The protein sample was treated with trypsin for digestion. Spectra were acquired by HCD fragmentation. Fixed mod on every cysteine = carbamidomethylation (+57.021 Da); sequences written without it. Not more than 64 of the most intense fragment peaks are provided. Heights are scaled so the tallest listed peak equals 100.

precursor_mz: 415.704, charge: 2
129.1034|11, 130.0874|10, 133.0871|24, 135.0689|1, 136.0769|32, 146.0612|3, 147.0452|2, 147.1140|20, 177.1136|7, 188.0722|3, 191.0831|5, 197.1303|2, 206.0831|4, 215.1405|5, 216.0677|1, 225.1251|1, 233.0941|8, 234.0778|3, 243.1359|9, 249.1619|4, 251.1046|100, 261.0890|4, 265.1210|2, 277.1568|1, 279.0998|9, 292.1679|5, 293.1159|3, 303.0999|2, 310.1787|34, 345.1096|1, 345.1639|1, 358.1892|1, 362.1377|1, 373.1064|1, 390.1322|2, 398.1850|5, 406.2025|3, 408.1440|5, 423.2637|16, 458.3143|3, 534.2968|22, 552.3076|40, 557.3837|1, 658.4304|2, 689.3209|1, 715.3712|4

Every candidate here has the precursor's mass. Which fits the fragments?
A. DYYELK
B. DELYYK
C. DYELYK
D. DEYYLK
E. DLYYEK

C
Matched ions (b and y): 5 for A, 4 for B, 8 for C, 5 for D and 3 for E.

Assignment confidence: 99%
Peak labels: 147.11 y1; 310.18 y2; 423.26 y3; 552.31 y4; 715.37 y5; 358.19 y5^2; 279.10 b2; 408.14 b3; 129.10 y1-H2O; 130.09 y1-NH3; 292.17 y2-H2O; 534.30 y4-H2O; 261.09 b2-H2O; 390.13 b3-H2O; 251.10 a2; 215.14 internal-EL-CO; 225.13 internal-EL-H2O; 243.14 internal-EL; 249.16 internal-LY-CO; 265.12 internal-YE-CO; 277.16 internal-LY; 293.12 internal-YE; 406.20 internal-YEL; 136.08 Imm-Y